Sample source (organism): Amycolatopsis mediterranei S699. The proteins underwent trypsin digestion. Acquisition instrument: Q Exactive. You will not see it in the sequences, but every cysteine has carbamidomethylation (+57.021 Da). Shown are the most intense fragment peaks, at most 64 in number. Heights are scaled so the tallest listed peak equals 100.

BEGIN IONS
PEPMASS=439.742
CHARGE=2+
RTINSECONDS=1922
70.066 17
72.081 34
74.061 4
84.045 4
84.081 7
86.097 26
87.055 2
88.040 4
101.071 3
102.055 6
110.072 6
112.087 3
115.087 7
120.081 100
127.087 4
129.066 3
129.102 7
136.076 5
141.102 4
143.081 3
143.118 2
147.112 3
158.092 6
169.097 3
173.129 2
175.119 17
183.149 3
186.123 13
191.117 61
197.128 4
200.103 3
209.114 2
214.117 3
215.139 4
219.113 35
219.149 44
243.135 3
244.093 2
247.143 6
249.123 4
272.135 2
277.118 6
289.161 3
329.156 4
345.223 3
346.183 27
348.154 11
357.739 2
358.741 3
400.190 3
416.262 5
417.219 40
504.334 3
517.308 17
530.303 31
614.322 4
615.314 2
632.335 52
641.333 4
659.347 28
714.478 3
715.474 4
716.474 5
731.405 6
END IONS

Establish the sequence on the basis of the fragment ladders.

With m/z 439.742 and charge 2+, the precursor has a neutral mass of 877.469 Da.

Start at 19.018 (water plus a proton) and follow the y series from the C-terminus:
y1 175.119: +156.101 = R
y3 345.223: +170.104 = tentatively A + V, or G + L/I, order unknown
y4 416.262: +71.039 = A
y5 517.308: +101.046 = T
y6 632.335: +115.027 = D
y7 731.405: +99.070 = V
Step from the last y ion to MH+: 147.07 = F

Result: FVDTA[170.104 Da]R, incomplete where a mass is shown.

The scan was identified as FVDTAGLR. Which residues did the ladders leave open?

GL weighs 170.106, for the gap of 170.104.
The whole peptide comes to 877.466 Da, against 877.469 measured.

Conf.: firm, 99%
Fragment assignments:
- 175.119: y1
- 345.223: y3
- 416.262: y4
- 517.308: y5
- 632.335: y6
- 731.405: y7
- 247.143: b2
- 158.092: y1-17
- 614.322: y6-18
- 615.314: y6-17
- 219.149: a2
- 101.071: int AG-28
- 129.066: int AG
- 72.081: immonium V
- 74.061: immonium T
- 86.097: immonium L/I
- 88.040: immonium D
- 112.087: immonium R-17
- 120.081: immonium F